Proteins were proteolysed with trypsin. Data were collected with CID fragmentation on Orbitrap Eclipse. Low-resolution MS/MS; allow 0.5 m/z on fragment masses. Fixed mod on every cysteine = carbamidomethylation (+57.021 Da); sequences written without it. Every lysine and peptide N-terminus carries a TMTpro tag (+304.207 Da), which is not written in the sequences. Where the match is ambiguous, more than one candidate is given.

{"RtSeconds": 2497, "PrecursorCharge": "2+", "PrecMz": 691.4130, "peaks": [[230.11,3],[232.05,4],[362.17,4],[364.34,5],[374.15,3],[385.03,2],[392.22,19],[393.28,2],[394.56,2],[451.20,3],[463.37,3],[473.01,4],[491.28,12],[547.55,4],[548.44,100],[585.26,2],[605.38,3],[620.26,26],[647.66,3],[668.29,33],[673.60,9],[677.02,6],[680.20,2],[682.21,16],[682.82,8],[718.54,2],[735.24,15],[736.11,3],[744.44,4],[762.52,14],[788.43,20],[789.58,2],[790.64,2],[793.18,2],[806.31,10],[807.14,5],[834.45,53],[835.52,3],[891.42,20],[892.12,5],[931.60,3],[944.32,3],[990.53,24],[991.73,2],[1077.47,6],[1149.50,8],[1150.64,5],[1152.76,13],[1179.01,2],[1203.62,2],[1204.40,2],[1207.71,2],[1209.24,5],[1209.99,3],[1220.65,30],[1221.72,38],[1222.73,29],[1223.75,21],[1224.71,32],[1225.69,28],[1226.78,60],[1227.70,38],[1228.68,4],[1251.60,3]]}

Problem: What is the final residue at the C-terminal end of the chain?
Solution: Lysine (K).

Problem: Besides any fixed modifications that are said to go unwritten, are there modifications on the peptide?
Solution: The answer is yes: formylation on S4.

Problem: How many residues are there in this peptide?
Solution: The peptide is 7 residues long.

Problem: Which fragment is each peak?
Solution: y(1) at 451.20 | y(2) at 548.44 | y(4) at 762.52 | y(5) at 891.42 | y(6) at 990.53 | b(1) at 392.22 | b(2) at 491.28 | b(3) at 620.26 | b(4) at 735.24 | b(5) at 834.45 | b(6) at 931.60 | y(4)-H2O at 744.44 | a(1) at 364.34 | a(2) at 463.37 | precursor-H2O²⁺ at 682.21 | b(1) isotope at 393.28 | b(4) isotope at 736.11 | b(5) isotope at 835.52 | y(6) isotope at 991.73

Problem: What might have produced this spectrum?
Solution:
1. SVES[+27.9949]VPK (0.90)